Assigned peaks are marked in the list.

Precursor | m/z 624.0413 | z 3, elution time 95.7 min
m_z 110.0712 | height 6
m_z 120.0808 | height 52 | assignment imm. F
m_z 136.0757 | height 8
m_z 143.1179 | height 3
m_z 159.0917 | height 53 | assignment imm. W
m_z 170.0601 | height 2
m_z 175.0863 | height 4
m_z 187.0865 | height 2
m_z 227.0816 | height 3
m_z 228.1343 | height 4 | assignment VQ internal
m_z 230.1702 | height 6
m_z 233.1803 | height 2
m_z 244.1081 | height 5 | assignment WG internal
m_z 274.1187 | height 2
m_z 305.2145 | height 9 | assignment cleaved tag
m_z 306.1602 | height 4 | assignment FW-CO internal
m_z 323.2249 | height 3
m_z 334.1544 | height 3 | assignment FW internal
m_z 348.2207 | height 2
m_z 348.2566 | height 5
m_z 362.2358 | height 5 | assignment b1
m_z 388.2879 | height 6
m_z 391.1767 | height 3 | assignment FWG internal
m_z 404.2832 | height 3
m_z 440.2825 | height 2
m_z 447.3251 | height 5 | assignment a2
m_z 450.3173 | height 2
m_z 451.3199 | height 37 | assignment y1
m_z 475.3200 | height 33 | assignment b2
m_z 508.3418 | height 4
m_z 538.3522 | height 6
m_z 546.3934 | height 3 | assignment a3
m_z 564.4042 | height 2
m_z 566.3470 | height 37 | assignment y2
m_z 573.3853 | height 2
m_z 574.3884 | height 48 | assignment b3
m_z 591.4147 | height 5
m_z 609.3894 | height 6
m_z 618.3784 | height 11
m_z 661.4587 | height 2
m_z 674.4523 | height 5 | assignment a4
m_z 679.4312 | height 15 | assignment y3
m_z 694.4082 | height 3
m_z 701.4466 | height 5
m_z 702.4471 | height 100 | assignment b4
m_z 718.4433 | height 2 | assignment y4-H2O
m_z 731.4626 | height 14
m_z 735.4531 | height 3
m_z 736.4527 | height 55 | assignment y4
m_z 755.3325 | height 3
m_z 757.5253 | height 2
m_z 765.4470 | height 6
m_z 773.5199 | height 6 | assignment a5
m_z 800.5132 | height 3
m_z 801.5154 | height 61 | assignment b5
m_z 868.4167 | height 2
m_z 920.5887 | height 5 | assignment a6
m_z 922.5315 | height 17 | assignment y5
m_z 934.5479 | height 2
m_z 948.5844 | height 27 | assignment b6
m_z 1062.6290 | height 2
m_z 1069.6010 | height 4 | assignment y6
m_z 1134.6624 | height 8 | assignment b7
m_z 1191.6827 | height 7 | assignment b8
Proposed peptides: {"(+304.21)-GIVQVFWGLDK(+304.21)": "99%"}
Chemical formula: C77[13C]14H142N16[15N]4O21 | Theoretical neutral mass: 1869.1010 Da | Precursor mass error: +0.6 ppm | Share of listed intensity explained: 81% | Bonds covered: 10 of 10 | Source protein: V-type proton ATPase catalytic subunit A (Atp6v1a, A0A1W2Q641) | Observed mass: 1869.102 Da | Termini: one end was not made by the enzyme

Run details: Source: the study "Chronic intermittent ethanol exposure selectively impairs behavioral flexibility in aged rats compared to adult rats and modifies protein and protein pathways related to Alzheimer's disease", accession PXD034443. Taxon: Rattus norvegicus. Digested with trypsin. For these measurements the instrument was Q Exactive HF.